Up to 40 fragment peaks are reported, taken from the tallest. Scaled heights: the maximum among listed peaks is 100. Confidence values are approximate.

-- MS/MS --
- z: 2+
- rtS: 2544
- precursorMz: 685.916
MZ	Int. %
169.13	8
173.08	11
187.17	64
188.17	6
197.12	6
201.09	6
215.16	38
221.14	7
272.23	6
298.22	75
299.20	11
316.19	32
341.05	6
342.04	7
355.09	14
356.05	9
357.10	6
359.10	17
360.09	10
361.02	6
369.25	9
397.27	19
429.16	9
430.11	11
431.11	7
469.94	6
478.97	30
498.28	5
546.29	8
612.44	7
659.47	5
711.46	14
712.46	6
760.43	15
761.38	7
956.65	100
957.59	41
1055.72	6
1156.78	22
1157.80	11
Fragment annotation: 187.17 a2; 197.12 b2-H2O; 215.16 b2; 298.22 b3-H2O; 316.19 b3; 397.27 b4-H2O; 430.11 y8(2+); 469.94 y9-H2O(2+); 478.97 y9(2+); 546.29 y5; 659.47 y6; 712.46 b7; 760.43 y7; 761.38 y7 iso1; 956.65 y9; 957.59 y9 iso1; 1055.72 y10; 1156.78 y11; 1157.80 y11 iso1
Top hit: TITVPVTLSNVVK - 99%
Modified residues: none | Chemical formula: C62H111N15O19 | Theoretical neutral mass: 1369.8181 Da | Share of listed intensity explained: 73% | Backbone bonds with an ion: 7 of 12 | Source protein: Cellulosome anchoring protein cohesin region (Ccel_0728, B8I7V0) | Organism: Ruminiclostridium cellulolyticum | Measured neutral mass: 1369.817 Da | Cleavage: one end was not made by the enzyme | Order taken from the database: T1-I2, S9-K13

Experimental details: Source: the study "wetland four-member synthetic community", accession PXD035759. Conditions of this sample: organism: Ruminiclostridium cellulolyticum + Desulfovibrio vulgaris + Methanospirillum hungatei + Methanosaeta concilii; strain: H10 + Hildenborough + JF-1 + GP6; material: cells (quad-culture cell pellet); medium: modified VM medium with 10 g/L cellulose. The proteins had been digested by trypsin. How were the spectra acquired? On LTQ Orbitrap Elite, using HCD. The fragment scans are low resolution (about ±0.5 m/z).